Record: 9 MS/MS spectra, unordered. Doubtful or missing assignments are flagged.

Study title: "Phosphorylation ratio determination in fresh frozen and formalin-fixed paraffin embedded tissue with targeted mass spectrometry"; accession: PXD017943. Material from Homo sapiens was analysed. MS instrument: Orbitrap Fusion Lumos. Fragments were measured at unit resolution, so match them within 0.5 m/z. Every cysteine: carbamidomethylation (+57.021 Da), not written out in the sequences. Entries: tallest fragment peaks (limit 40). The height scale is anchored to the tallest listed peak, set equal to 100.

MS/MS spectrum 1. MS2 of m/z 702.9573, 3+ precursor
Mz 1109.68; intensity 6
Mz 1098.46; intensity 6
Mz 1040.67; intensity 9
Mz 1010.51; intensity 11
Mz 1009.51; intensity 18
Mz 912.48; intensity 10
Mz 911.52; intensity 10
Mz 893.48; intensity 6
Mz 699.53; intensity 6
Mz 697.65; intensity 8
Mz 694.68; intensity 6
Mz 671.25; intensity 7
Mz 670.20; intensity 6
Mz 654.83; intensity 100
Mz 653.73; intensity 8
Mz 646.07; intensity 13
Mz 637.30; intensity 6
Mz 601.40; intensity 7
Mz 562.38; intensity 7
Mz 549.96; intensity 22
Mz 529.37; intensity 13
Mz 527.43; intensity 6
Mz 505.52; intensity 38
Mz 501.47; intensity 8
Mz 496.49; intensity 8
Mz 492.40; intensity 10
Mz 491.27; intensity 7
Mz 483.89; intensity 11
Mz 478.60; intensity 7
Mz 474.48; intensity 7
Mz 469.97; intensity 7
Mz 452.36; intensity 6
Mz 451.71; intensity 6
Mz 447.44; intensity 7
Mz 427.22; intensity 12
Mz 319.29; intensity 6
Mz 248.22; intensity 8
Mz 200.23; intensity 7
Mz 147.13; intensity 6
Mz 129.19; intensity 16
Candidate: no confident match

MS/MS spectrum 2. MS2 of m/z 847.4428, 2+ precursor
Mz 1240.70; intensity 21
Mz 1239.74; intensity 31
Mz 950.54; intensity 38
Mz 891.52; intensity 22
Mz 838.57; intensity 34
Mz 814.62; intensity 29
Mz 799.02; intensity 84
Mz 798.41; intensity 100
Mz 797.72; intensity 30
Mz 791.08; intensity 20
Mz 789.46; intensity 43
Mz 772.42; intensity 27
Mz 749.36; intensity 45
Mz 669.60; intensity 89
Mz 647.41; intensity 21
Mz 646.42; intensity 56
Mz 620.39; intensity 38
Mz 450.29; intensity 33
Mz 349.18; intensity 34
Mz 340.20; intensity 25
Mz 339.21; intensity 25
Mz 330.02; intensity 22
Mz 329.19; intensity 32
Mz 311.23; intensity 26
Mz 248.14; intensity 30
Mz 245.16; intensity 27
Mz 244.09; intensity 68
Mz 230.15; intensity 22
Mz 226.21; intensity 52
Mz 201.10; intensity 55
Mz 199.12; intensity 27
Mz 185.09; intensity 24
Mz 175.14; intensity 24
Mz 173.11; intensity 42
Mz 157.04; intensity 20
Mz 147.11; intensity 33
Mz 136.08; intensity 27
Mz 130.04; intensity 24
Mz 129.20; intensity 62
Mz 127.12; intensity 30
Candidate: VGSLPLEKGS[+79.9663]PVTTTK
Estimated probability: 99%
Close rivals: -
PTMs: phosphorylation on S10
Organism: Homo sapiens
Explained peaks: [(129.20, "a2 or y1-H2O"), (147.11, "y1"), (157.04, "b2"), (226.21, "b3-H2O"), (230.15, "y2-H2O"), (244.09, "b3"), (248.14, "y2"), (329.19, "a4"), (339.21, "b4-H2O"), (340.20, "b4-NH3"), (349.18, "y3"), (450.29, "y4"), (620.39, "y12-H3PO4++"), (646.42, "y6"), (647.41, "y6 13C"), (669.60, "y12++"), (772.42, "y8-H3PO4"), (798.41, "prec-H3PO4++"), (838.57, "prec-H2O++"), (950.54, "b10-H3PO4"), (1239.74, "y12-H3PO4")]

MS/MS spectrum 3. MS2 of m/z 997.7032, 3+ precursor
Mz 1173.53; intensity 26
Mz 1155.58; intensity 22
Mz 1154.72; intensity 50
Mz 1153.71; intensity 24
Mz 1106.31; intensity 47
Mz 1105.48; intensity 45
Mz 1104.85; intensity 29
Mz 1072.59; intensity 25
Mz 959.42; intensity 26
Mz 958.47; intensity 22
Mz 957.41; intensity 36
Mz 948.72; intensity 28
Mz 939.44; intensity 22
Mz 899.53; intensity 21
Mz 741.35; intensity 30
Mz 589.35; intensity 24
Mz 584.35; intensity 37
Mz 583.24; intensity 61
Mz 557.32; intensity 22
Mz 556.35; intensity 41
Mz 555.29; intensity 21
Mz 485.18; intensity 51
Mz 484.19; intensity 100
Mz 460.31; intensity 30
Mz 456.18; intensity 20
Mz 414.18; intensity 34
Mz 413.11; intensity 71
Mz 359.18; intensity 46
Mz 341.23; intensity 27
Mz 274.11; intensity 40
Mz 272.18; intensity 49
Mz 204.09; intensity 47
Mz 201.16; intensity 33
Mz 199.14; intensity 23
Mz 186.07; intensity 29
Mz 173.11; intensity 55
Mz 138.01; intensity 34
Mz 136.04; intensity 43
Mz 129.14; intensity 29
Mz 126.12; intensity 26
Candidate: unidentified

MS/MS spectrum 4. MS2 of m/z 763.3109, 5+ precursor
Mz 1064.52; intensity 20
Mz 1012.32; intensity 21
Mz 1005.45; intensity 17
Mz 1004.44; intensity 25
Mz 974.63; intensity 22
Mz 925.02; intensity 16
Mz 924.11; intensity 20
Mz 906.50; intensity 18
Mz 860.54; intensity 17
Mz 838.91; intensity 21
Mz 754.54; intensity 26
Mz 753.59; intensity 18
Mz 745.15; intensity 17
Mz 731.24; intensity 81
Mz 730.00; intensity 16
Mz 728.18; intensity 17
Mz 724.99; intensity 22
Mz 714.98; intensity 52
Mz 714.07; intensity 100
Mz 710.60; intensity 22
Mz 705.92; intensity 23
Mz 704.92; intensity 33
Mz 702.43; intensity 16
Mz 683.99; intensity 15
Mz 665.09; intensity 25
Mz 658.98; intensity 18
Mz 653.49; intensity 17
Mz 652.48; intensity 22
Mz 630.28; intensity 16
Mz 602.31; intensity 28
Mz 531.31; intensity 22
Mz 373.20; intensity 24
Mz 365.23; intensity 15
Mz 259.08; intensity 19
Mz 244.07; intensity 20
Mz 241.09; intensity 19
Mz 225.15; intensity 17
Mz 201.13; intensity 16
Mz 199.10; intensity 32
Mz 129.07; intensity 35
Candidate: none found

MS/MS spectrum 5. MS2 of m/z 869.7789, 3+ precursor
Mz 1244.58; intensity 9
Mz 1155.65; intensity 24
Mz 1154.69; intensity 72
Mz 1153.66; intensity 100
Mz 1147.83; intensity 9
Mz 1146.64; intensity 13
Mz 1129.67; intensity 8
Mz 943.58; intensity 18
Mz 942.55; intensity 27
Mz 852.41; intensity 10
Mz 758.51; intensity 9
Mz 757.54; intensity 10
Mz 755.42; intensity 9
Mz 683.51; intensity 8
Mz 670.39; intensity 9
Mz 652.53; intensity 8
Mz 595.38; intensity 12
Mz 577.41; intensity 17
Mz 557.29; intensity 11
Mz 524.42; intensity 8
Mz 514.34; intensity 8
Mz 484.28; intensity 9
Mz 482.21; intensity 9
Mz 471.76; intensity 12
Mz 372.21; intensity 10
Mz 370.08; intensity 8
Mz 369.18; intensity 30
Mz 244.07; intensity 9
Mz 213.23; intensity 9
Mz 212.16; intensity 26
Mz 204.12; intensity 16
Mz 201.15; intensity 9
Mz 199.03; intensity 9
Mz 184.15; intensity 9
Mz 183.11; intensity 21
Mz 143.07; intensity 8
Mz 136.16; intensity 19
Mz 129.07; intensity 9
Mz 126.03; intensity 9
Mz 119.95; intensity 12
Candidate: no reliable match

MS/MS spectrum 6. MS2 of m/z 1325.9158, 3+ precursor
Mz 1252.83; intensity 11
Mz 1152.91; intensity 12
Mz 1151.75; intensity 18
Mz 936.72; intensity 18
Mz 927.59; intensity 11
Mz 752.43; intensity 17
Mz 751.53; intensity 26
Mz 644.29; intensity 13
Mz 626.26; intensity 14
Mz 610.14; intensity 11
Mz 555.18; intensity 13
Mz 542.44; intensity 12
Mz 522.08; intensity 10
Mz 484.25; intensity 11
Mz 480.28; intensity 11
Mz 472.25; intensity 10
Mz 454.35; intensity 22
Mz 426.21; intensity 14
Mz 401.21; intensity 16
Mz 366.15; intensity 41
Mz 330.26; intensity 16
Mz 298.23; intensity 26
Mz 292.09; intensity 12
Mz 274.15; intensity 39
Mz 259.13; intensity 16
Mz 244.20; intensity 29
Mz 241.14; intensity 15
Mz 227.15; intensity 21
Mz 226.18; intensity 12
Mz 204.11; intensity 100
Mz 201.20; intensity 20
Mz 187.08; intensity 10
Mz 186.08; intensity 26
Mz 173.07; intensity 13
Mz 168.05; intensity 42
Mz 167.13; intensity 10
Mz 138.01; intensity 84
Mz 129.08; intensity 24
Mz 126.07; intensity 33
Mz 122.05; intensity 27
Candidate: unknown

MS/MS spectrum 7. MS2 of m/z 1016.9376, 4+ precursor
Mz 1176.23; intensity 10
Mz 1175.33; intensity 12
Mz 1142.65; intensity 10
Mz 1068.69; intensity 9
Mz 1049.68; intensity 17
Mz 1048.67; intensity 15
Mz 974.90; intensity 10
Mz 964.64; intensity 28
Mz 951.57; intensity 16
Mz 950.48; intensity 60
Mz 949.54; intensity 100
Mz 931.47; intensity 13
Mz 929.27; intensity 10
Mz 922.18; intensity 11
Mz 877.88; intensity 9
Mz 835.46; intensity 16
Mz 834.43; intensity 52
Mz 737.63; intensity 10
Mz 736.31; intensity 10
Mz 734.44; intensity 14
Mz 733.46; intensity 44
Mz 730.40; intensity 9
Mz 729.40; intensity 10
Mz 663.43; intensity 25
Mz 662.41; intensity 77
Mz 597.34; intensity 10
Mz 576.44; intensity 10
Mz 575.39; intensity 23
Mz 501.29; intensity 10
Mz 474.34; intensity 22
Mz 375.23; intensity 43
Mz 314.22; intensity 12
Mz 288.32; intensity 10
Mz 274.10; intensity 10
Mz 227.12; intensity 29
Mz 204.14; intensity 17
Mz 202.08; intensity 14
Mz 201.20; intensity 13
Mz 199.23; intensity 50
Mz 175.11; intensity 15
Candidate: unidentified

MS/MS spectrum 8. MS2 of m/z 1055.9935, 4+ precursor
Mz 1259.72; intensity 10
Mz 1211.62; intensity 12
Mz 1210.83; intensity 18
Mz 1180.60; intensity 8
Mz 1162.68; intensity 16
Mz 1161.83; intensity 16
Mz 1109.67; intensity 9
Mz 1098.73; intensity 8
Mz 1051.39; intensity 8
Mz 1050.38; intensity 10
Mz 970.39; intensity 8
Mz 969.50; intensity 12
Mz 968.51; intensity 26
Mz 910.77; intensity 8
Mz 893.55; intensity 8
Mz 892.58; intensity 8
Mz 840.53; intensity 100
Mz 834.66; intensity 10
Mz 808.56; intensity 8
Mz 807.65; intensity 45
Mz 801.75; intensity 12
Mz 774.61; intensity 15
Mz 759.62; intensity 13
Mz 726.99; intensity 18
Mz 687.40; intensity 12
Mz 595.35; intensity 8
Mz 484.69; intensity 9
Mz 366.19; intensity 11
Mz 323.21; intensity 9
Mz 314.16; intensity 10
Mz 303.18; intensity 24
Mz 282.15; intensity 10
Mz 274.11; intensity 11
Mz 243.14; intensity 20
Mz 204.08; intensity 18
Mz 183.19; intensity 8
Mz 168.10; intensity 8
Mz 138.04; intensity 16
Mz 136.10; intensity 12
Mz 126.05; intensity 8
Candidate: no reliable match

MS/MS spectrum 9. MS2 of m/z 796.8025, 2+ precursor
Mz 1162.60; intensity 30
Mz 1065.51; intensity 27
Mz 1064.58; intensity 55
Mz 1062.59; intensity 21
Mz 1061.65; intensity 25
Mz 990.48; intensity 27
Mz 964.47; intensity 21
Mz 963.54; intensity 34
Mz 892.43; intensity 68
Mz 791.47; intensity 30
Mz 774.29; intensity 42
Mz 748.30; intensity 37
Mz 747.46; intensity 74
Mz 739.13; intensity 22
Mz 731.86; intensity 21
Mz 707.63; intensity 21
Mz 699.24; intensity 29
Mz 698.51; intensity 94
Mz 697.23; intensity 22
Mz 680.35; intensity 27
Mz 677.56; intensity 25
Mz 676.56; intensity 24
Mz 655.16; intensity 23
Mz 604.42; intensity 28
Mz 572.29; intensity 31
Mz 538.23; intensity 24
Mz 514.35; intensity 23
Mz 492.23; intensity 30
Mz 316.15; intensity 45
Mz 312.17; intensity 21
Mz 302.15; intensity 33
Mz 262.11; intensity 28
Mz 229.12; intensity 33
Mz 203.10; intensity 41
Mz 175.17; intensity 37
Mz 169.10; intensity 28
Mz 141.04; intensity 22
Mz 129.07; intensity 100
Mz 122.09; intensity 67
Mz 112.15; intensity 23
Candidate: SDVETATDS[+79.9663]DTESR
Estimated probability: 60%
Close rivals: SDVETATDSDT[+79.9663]ESR [30%]
Organism: Homo sapiens
Explained peaks (first sequence): [(175.17, "y1"), (203.10, "b2"), (262.11, "y2"), (302.15, "b3"), (492.23, "y4"), (514.35, "b5-H2O"), (747.46, "prec-H3PO4++"), (774.29, "y6"), (892.43, "y8-H3PO4"), (963.54, "y9-H3PO4"), (964.47, "y9-H3PO4 13C"), (990.48, "y8"), (1064.58, "y10-H3PO4"), (1065.51, "y10-H3PO4 13C"), (1162.60, "y10")]